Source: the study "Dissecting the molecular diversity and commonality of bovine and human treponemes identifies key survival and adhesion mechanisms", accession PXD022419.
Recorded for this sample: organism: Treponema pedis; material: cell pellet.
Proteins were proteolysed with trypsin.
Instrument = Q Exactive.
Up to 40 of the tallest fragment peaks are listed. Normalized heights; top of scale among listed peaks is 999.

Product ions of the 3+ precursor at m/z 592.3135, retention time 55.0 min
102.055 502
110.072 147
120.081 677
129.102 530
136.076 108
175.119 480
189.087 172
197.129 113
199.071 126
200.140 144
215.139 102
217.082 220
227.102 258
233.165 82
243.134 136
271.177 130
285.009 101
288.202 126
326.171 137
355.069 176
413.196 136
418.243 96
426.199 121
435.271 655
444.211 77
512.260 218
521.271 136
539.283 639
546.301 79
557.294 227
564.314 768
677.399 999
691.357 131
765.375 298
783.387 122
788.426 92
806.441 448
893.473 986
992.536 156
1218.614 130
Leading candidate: EDAKLPEVSELEFIR, firm, 99%
Chemical formula: C79H127N19O27
Precursor mass error: +2.1 ppm
Matched intensity: 79%
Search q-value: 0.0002
From protein: Probable glycine dehydrogenase (decarboxylating) subunit 2 (gcvP2, S6A4C1)
Position in protein: 35-49
Residues whose order the peaks leave open: E1-K4, P6-E7
Fragment annotation: 102.055 a1, 120.081 immonium F, 175.119 y1, 200.140 AK internal, 215.139 EL-CO internal, 217.082 a2, 227.102 PE internal, 243.134 EL internal, 271.177 y2-NH3, 288.202 y2, 326.171 PEV internal, 418.243 y3-NH3, 426.199 b4-H2O, 435.271 y3, 444.211 b4, 539.283 b5-H2O, 546.301 y4-H2O, 557.294 b5, 564.314 y4, 677.399 y5, 765.375 b7-H2O, 783.387 b7, 788.426 y6-H2O, 806.441 y6, 893.473 y7, 992.536 y8